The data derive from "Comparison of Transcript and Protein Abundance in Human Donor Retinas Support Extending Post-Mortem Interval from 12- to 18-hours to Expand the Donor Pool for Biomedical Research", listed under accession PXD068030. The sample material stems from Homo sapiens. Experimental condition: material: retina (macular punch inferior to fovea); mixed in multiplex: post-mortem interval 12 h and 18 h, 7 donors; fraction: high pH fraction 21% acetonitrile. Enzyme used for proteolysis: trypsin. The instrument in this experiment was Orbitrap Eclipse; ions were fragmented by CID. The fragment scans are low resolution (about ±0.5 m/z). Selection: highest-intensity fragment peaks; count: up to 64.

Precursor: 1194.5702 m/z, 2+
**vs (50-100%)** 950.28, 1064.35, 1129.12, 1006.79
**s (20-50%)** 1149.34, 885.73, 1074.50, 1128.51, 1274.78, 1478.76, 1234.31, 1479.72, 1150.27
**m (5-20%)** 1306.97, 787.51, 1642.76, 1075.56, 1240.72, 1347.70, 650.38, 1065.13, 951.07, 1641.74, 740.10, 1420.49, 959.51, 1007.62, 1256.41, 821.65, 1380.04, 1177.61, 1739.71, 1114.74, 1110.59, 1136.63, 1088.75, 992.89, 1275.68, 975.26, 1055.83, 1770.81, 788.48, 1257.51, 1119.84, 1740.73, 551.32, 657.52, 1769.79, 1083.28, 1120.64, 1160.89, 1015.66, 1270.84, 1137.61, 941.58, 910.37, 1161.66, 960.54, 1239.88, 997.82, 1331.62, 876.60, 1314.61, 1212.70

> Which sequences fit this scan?
[TMTpro]-VFVHGDDLSGFYQEIDEN
ID confidence: 99%

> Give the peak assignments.
551.32 = b2 | 650.38 = b3 | 740.10 = b11++ | 787.51 = b4 | 788.48 = b4 isotope | 821.65 = b12++ | 910.37 = y7 | 941.58 = b6-H2O | 950.28 = b14++ | 959.51 = b6 | 960.54 = b6 isotope | 992.89 = y17++ | 1006.79 = b15++ | 1064.35 = b16++ | 1074.50 = b7 | 1075.56 = b7 isotope | 1128.51 = b17++ | 1274.78 = b9 | 1275.68 = b9 isotope | 1314.61 = y11 | 1331.62 = b10 | 1478.76 = b11 | 1479.72 = b11 isotope | 1641.74 = b12 | 1642.76 = b12 isotope | 1769.79 = b13 | 1770.81 = b13 isotope

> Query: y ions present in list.
y7, y11 and y17.

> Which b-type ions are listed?
b2, b3, b4, b6, b7, b9, b10, b11, b12, b13, b14, b15, b16 and b17.

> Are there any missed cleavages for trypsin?
Count: 0.

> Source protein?
Retinaldehyde-binding protein 1 (RLBP1, P12271), residues 266 to 283.